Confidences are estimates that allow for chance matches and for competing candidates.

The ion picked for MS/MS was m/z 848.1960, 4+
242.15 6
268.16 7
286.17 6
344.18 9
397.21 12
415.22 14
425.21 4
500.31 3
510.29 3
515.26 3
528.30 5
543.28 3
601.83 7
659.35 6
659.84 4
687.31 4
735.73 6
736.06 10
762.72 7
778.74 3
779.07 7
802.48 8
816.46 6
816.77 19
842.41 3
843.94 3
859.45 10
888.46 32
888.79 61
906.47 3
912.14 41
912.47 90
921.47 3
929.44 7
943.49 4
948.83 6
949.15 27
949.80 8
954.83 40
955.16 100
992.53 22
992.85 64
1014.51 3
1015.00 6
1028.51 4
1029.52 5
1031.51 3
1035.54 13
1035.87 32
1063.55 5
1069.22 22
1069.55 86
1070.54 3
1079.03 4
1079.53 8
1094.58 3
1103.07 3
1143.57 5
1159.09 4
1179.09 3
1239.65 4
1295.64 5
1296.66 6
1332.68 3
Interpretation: AITELQASELEGATIFLREDREDTVLVNTR (prob. 90%)
Modifications: none; Explained intensity: 55%; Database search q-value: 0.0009; Measured neutral mass: 3388.755 Da; Order taken from the database: A1-I2, G12-E19, R21-D23, T24-R30
Peaks accounted for: 268.16 b3-H2O | 286.17 b3 | 344.18 internal ITE | 397.21 b4-H2O | 415.22 b4 | 500.31 a5 | 510.29 b5-H2O | 515.26 y9-NH3 2+ | 528.30 b5 | 601.83 y10 2+ | 659.35 y11 2+ | 735.73 y19 3+ | 736.06 y19 3+ 13C | 778.74 y20 3+ | 779.07 y20 3+ 13C | 802.48 y7 | 843.94 prec-NH3 4+ | 859.45 y22 3+ | 888.46 y23 3+ | 888.79 y23 3+ 13C | 912.14 y24 3+ | 912.47 y24 3+ 13C | 943.49 b9 | 954.83 y25 3+ | 992.53 y26 3+ | 1029.52 y9-NH3 | 1035.54 y27 3+ | 1035.87 y27 3+ 13C | 1069.22 y28 3+ | 1094.58 b20 2+ | 1103.07 y19 2+ | 1159.09 y20-NH3 2+ | 1295.64 b13-H2O

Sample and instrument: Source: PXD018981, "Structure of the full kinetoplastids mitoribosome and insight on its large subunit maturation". The study's record names Leishmania tarentolae and Trypanosoma cruzi cruzi. The proteins underwent trypsin digestion. Instrument: Q Exactive.